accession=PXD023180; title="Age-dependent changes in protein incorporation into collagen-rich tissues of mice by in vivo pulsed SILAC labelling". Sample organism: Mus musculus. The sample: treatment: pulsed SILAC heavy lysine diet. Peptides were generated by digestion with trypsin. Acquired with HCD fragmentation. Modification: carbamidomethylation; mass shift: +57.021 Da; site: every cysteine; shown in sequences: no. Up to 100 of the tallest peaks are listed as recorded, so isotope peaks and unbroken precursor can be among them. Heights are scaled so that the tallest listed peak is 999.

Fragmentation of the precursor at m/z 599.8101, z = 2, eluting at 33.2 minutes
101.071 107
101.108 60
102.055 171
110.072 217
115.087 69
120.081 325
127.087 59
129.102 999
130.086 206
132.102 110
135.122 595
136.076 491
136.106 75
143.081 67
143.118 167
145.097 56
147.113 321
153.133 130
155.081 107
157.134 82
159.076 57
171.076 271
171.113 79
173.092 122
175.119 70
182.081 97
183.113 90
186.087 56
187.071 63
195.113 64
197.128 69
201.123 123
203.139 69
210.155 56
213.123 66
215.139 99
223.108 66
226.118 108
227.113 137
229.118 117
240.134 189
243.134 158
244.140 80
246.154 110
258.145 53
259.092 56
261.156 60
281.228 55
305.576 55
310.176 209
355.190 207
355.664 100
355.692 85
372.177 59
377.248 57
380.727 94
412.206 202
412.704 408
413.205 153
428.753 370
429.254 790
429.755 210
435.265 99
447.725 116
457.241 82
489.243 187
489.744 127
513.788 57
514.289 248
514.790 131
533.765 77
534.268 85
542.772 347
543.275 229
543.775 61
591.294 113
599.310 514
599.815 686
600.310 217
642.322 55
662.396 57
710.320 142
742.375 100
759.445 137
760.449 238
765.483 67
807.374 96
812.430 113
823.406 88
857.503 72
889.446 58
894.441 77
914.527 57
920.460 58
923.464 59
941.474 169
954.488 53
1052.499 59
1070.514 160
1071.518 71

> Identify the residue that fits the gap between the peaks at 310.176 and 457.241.
The two peaks differ by 147.065; this matches phenylalanine (F), residue mass 147.068.

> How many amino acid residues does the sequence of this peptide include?
10 amino acid residues.

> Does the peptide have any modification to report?
No modification to report.

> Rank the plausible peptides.
KEEGLNAFYK (99%)

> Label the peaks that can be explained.
a1 at 101.108 | immonium E at 102.055 | immonium F at 120.081 | y1-H2O at 129.102 | y1-NH3 at 130.086 | immonium Y at 136.076 | y1 at 147.113 | b2-H2O at 240.134 | b2 at 258.145 | y2 at 310.176 | y3 at 457.241 | parent-NH3++ at 591.294 | y5 at 642.322 | b7 at 742.375 | y7 at 812.430 | b8 at 889.446 | y8-H2O at 923.464 | y8 at 941.474 | b9 at 1052.499 | y9 at 1070.514 | y9 iso1 at 1071.518

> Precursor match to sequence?
The computed m/z is 599.8088; the error is therefore +2.2 ppm.

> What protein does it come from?
Solute carrier family 25 member 3 (Slc25a3, Q8VEM8), residues 204 to 213.